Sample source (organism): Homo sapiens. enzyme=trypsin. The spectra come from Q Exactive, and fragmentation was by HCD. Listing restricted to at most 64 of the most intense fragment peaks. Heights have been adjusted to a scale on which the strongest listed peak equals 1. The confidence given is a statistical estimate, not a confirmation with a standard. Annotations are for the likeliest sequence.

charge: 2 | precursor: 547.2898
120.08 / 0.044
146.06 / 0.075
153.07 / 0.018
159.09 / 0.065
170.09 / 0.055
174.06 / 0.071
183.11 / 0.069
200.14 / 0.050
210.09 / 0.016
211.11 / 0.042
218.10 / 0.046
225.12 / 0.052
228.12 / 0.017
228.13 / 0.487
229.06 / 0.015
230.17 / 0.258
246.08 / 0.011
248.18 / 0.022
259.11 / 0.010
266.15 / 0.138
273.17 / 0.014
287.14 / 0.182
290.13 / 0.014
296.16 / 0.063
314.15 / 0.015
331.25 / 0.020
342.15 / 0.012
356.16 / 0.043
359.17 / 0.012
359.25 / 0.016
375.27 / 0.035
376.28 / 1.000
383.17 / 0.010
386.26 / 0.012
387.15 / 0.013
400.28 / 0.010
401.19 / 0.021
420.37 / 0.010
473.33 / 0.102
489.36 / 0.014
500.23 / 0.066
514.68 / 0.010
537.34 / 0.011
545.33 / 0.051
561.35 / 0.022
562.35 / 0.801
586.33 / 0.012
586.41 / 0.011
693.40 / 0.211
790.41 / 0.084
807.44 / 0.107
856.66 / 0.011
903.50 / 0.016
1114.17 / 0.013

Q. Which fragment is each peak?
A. 376.28 is y1 +K(tmt); 562.35 is y2 +W; 693.40 is y3 +M; 174.06 is b1 +(ac)-M; 401.19 is b4 +VGA; 359.25 is y1-NH3; 545.33 is y2-NH3; 903.50 is y6-NH3; 383.17 is b4-H2O; 146.06 is a1; 228.13 is internal-VGA; 359.17 is internal-VGAM; 159.09 is imm(W); 230.17 is intact tag

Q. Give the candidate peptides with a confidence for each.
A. (ac)-MVGAMWK(tmt)
Match confidence: 0.95